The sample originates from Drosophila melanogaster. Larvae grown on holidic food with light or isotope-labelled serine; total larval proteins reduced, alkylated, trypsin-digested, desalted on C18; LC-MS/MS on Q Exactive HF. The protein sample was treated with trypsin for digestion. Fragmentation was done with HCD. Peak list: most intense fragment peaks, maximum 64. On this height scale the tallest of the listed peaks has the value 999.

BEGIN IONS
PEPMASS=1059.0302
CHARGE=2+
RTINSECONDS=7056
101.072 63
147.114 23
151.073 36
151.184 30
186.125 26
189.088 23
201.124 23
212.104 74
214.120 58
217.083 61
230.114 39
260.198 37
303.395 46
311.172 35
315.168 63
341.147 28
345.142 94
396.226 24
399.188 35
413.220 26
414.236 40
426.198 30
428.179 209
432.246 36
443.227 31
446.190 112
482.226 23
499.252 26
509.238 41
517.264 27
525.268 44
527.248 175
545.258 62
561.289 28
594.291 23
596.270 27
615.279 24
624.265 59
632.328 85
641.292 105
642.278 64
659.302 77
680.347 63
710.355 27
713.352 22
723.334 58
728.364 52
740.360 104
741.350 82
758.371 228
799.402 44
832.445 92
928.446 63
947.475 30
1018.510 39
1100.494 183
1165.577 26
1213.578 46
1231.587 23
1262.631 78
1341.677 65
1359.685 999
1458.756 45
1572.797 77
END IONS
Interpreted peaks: 147.114 [y1 +K]; 260.198 [y2 +I]; 432.246 [y4 +GD]; 561.289 [y5 +E]; 632.328 [y6 +A]; 832.445 [y8 +SI]; 947.475 [y9 +D]; 1018.510 [y10 +A]; 1165.577 [y11 +F]; 1262.631 [y12 +P]; 1359.685 [y13 +P]; 680.347 [y13^2]; 1458.756 [y14 +V]; 1572.797 [y15 +N]; 217.083 [b2 +SE]; 345.142 [b3 +Q]; 446.190 [b4 +T]; 545.258 [b5 +V]; 659.302 [b6 +N]; 758.371 [b7 +V]; 414.236 [y4-H2O]; 1341.677 [y13-H2O]; 428.179 [b4-H2O]; 527.248 [b5-H2O]; 641.292 [b6-H2O]; 642.278 [b6-NH3]; 740.360 [b7-H2O]; 741.350 [b7-NH3]; 189.088 [a2]; 517.264 [a5]; 186.125 [VN-CO internal]; 201.124 [TV internal]; 212.104 [QT-H2O internal]; 214.120 [VN internal]; 230.114 [QT internal]; 311.172 [NVP internal]; 315.168 [TVN internal]; 413.220 [PPFA internal]; 443.227 [QTVN internal]; 615.279 [PPFADS internal]; 101.072 [immonium Q]
Best hit: SEQTVNVPPFADSIAEGDIK - 99%
Intensity explained: 79%; Backbone bonds with an ion: 16 of 19; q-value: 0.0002; Species: Drosophila melanogaster; Precursor neutral mass: 2116.046 Da; Order taken from the database: S1-E2, S13-I14, G17-D18